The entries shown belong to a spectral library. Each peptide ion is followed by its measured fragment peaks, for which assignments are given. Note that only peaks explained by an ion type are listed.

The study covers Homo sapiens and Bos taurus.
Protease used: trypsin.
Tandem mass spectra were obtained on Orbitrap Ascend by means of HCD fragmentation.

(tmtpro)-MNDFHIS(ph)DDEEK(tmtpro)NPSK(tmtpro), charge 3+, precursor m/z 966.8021
305.212 482 whole tag
436.251 224 b1
451.316 613 y1
475.226 206 b5²⁺
591.376 188 y5²⁺
635.399 1268 y3
665.318 1063 b3
711.907 192 y7-NH3²⁺
720.414 384 y7²⁺
749.440 364 y4
777.927 315 y8²⁺
812.384 434 b4
869.956 118 y10-H3PO4²⁺
870.449 138 y10-H3PO4²⁺ 13C
926.494 184 y11-H3PO4²⁺
926.992 267 y11-H3PO4²⁺ 13C
934.144 3882 prec-H3PO4³⁺
934.477 10000 prec-H3PO4³⁺ 13C
949.448 438 b5
961.129 131 prec-NH3³⁺
961.464 356 prec-NH3³⁺ 13C
995.027 139 y12-H3PO4²⁺
1062.537 228 b6
1068.554 341 y13-H3PO4²⁺
1075.494 147 b12²⁺
1083.520 473 b13-H3PO4²⁺
1084.014 729 b13-H3PO4²⁺ 13C
1117.547 178 y13²⁺
1131.546 183 b7-H3PO4
1132.512 155 b13²⁺
1361.594 225 b9-H3PO4
ID confidence: 99%

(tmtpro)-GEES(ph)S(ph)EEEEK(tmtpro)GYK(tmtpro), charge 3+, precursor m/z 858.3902
305.212 1213 whole tag
362.233 338 b1
451.316 1248 y1
463.279 217 a2
491.274 588 b2
552.353 846 y4²⁺
614.375 410 y2
616.875 918 y5²⁺
620.317 805 b3
671.400 1177 y3
681.393 639 y6²⁺
689.338 557 b4-H3PO4
745.915 449 y7²⁺
825.735 10000 prec-H3PO4³⁺
844.945 273 y9-H3PO4²⁺
902.909 325 b10-H3PO4²⁺
1103.690 296 y4
ID confidence: 99%

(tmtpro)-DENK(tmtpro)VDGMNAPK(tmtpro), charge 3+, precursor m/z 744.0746
420.238 2472 b1
451.315 3297 y1
548.365 9842 y2
655.367 10000 b6²⁺
738.071 4289 prec-H2O³⁺
749.404 2686 b8²⁺
806.408 3653 b9²⁺
841.936 4776 b10²⁺
921.505 5447 y6
ID confidence: 99%